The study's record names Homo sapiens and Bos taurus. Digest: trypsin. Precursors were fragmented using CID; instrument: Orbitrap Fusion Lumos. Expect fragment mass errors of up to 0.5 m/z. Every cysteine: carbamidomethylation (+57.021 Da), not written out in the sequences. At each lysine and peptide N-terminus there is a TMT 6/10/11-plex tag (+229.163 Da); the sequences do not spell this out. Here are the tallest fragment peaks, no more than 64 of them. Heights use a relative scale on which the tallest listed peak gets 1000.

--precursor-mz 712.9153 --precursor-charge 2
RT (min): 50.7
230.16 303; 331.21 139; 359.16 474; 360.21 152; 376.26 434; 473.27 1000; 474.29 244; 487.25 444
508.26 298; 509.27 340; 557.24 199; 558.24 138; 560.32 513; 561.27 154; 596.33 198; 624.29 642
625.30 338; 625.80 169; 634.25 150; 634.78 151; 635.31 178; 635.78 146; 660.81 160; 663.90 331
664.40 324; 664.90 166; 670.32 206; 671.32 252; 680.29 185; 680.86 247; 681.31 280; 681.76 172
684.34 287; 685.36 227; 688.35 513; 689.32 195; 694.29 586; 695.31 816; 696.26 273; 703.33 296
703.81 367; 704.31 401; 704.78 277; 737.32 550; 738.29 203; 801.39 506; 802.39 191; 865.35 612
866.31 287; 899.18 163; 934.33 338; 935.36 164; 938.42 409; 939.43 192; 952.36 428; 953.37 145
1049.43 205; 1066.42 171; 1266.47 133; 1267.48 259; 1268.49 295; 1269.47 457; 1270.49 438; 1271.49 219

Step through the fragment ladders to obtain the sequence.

The precursor at m/z 712.9153, charge 2+, has a neutral mass of 1423.816 Da.

y series, read from the C-terminus, starting from water plus a proton (19.018):
y1 376.26: +357.24 = K(+229.16)
y2 473.27: +97.01 = P
y3 560.32: +87.05 = S
y4 688.35: +128.03 = Q
y5 801.39: +113.04 = L/I
y6 938.42: +137.03 = H
y7 1066.42: +128.00 = Q
MH+ minus the last y ion: 358.40 = E with the terminal +229.16

b series, N-terminal end first, starting from the mass of a proton (1.007):
b1 359.16: +358.15 = E with the terminal +229.16
b2 487.25: +128.09 = Q
b3 624.29: +137.04 = H
b4 737.32: +113.03 = L/I
b5 865.35: +128.03 = Q
b6 952.36: +87.01 = S
b7 1049.43: +97.07 = P
The last b ion falls 357.38 short of MH+ minus water, which corresponds to K(+229.16)

It matches EQHLQSPK, which is 1423.819 Da by calculation. These steps cannot tell L from I.

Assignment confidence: 0.99
Fragment annotation: 331.21 (a1), 359.16 (b1), 360.21 (b1 13C), 376.26 (y1), 473.27 (y2), 474.29 (y2 13C), 487.25 (b2), 560.32 (y3), 561.27 (y3 13C), 596.33 (a3), 624.29 (b3), 625.30 (b3 13C), 670.32 (y4-H2O), 671.32 (y4-NH3), 688.35 (y4), 689.32 (y4 13C), 704.31 (precursor-H2O²⁺), 737.32 (b4), 738.29 (b4 13C), 801.39 (y5), 802.39 (y5 13C), 865.35 (b5), 866.31 (b5 13C), 938.42 (y6), 939.43 (y6 13C), 952.36 (b6), 953.37 (b6 13C), 1049.43 (b7), 1066.42 (y7)